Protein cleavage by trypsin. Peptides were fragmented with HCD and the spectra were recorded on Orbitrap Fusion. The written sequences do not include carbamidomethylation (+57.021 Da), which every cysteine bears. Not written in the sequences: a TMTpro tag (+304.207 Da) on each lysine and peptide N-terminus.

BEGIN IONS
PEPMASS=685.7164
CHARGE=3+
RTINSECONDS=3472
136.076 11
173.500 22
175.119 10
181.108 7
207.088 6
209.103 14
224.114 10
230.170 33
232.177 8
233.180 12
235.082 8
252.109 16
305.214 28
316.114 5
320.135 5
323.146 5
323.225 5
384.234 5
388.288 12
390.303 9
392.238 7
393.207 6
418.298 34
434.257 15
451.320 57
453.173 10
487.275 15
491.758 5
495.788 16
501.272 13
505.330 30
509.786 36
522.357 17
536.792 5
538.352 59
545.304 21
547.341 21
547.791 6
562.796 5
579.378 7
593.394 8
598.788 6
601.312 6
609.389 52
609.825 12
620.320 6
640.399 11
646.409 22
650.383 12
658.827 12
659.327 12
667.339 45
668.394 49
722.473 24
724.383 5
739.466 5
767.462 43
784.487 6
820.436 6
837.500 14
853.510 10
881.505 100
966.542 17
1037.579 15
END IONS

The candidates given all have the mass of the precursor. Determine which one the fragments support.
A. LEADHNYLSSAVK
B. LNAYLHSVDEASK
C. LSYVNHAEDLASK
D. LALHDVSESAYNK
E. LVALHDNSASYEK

Candidate C.

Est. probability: 0.99
Fragment assignments:
  451.32 y1
  538.35 y2
  609.39 y3
  722.47 y4
  837.50 y5
  966.54 y6
  1037.58 y7
  418.30 b1
  505.33 b2
  668.39 b3
  767.46 b4
  881.51 b5
  509.79 b6++
  545.30 b7++
  609.83 b8++
  667.34 b9++
  650.38 b3-H2O
  501.27 b6-NH3++
  536.79 b7-NH3++
  601.31 b8-NH3++
  658.83 b9-NH3++
  390.30 a1
  640.40 a3
  739.47 a4
  853.51 a5
  181.11 int(HA-CO)
  209.10 int(HA)
  224.11 int(NH-CO)
  252.11 int(NH)
  316.11 int(AED)
  323.15 int(NHA)
  453.17 int(HAED)
  136.08 imm Y
  305.21 cleaved tag
  659.33 b9-NH3++ M+1